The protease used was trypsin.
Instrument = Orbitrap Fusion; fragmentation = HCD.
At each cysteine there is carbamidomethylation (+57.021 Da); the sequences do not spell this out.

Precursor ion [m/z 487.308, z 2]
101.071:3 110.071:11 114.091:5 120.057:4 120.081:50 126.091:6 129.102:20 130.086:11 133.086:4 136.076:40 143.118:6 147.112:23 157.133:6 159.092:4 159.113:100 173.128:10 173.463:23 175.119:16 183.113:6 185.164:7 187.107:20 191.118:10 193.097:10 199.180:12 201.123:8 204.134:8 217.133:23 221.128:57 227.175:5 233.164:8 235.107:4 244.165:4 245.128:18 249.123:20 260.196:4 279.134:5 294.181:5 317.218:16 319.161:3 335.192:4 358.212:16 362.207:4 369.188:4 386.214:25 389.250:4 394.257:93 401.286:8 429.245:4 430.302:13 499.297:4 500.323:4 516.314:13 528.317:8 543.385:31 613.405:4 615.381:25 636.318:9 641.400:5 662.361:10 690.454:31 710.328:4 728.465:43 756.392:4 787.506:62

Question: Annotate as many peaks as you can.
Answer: 147.112 y1 +K; 260.196 y2 +L; 317.218 y3 +G; 430.302 y4 +I; 543.385 y5 +L; 690.454 y6 +F; 787.506 y7 +P; 394.257 y7(2+); 187.107 b2 +SV; 129.102 y1-18; 130.086 y1-17; 159.113 a2; 199.180 int(LI-28); 217.133 int(PF-28); 227.175 int(LI); 245.128 int(PF); 358.212 int(PFL); 528.317 int(PFLIG); 641.400 int(PFLIGL); 120.081 F immonium

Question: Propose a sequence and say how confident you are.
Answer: SVPFLIGLK (very high)

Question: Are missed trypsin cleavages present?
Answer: Zero.

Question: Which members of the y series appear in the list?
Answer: y1, y2, y3, y4, y5, y6 and y7.

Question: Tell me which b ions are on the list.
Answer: b2.

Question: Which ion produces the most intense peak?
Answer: The ion a2 accounts for m/z 159.113: the first 2 residues (SV), charge 1+, minus CO.